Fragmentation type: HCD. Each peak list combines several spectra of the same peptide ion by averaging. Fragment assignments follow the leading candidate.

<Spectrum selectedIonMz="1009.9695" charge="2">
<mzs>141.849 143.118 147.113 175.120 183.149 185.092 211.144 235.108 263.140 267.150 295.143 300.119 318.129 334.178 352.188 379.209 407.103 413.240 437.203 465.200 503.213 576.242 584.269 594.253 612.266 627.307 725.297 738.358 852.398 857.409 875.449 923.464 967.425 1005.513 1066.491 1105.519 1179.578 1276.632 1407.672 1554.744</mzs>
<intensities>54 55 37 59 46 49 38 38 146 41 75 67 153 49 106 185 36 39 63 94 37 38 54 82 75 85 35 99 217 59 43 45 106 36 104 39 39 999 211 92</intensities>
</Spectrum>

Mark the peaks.
- 175.12: y1
- 183.15: int. PI-CO
- 185.09: b2-H2O
- 211.14: int. PI
- 267.15: int. FF-CO
- 295.14: int. FF
- 300.12: b3-H2O
- 318.13: b3
- 379.21: y3
- 437.20: a4
- 465.20: b4
- 584.27: a5
- 594.25: b5-H2O
- 612.27: b5
- 725.30: b6-H2O
- 738.36: y6
- 852.40: y7
- 967.43: y8
- 1066.49: y9
- 1179.58: y10
- 1276.63: y11
- 1407.67: y12
- 1554.74: y13

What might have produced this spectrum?
TTDFFMPIVDNPFDFGR
Confidence: almost certain

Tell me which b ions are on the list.
b3, b4 and b5.

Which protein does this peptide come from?
Selenide, water dikinase (selD, P16456), residues 66 to 82.

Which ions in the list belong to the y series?
y1, y3, y6, y7, y8, y9, y10, y11, y12 and y13.